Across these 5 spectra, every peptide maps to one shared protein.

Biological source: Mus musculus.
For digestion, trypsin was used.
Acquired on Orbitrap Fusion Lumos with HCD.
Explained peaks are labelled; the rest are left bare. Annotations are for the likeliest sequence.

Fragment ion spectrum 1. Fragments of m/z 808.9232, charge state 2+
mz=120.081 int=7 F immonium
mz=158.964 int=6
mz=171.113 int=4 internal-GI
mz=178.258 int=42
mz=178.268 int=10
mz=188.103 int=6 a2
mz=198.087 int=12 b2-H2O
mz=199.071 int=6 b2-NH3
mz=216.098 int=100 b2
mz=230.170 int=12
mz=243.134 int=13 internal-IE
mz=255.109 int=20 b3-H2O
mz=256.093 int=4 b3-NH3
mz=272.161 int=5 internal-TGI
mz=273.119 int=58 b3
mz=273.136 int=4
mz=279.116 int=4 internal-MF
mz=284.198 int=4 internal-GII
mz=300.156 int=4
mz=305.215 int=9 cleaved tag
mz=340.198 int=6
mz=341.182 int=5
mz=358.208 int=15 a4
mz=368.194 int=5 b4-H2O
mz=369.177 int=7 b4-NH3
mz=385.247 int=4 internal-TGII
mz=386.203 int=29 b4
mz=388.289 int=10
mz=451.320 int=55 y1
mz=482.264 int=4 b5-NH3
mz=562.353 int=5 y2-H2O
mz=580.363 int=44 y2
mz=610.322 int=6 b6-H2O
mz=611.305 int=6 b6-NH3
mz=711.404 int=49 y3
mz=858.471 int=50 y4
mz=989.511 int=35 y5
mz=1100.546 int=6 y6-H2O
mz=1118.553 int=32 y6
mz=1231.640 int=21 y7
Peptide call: NTGIIEMFMEK[TMTpro]
Confidence: confident

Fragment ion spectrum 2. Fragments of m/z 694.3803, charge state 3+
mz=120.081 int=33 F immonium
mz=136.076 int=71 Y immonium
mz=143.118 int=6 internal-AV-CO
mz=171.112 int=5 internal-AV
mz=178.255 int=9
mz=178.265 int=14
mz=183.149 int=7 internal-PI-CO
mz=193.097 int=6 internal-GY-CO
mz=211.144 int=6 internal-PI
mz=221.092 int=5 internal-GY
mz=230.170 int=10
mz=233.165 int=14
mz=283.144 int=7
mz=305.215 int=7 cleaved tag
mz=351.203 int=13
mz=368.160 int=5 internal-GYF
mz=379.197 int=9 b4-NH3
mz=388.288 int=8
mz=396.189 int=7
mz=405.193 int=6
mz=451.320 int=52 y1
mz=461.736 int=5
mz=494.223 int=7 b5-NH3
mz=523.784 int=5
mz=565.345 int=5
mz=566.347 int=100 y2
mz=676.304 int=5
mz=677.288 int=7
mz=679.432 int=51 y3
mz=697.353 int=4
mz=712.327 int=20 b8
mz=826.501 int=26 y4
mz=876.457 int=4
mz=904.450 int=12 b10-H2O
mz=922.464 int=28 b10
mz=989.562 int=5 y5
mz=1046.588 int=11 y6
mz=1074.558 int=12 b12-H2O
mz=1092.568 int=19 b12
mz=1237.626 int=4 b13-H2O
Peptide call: QPAVDGGSPILGYFIDK[TMTpro]
Confidence: confident

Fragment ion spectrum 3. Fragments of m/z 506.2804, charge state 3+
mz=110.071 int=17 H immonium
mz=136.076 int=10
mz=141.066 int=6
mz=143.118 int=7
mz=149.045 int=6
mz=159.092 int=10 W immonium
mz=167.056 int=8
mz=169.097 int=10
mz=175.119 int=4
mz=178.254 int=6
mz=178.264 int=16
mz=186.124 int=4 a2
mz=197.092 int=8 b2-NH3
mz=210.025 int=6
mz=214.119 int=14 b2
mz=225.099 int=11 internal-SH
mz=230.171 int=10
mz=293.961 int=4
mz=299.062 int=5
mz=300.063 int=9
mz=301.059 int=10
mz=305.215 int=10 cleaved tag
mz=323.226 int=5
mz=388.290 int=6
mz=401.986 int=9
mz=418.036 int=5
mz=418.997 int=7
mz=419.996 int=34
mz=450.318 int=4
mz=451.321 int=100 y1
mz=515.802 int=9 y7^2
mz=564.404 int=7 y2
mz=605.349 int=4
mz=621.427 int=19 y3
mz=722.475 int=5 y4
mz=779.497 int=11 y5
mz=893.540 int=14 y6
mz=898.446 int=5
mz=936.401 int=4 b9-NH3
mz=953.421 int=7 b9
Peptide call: VNWSHNGTGIK[TMTpro]
Confidence: confident

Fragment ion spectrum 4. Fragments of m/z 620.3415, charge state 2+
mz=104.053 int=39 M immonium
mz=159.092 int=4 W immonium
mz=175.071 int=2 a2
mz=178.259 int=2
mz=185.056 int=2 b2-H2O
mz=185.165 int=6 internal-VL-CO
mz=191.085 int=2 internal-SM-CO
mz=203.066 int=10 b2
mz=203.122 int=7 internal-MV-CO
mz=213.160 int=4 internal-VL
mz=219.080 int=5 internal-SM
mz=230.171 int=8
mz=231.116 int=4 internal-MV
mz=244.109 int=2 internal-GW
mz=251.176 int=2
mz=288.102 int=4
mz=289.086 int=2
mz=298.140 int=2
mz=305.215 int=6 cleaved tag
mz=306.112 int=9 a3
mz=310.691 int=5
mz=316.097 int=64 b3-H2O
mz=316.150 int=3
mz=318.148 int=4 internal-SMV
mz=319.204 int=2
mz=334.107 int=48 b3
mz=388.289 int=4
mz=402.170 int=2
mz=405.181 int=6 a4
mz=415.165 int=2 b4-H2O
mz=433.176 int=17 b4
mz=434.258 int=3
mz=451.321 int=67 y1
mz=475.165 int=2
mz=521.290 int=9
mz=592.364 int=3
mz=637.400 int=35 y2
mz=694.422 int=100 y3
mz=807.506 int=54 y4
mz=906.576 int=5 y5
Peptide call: DSMVLGWK[TMTpro]
Confidence: confident

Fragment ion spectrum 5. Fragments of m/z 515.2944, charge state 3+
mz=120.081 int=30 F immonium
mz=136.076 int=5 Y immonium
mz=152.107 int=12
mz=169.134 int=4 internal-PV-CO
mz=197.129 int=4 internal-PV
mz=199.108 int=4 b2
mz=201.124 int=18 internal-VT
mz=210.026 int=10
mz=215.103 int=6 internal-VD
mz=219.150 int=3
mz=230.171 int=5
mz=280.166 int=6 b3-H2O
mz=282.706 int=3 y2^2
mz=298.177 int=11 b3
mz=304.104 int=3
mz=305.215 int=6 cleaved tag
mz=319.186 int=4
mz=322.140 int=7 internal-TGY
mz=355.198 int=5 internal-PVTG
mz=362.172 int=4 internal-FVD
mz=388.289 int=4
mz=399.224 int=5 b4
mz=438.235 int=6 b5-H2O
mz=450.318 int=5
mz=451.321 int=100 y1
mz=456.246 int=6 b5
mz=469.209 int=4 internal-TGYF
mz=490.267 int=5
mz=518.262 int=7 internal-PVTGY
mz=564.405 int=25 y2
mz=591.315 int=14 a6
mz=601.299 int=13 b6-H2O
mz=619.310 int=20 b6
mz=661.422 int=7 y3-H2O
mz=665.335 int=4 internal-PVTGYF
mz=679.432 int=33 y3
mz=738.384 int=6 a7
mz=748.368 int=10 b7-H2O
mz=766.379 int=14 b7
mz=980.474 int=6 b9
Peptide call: TPVTGYFVDLK[TMTpro]
Confidence: confident

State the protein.
Myomesin-1 (Myom1, Q62234).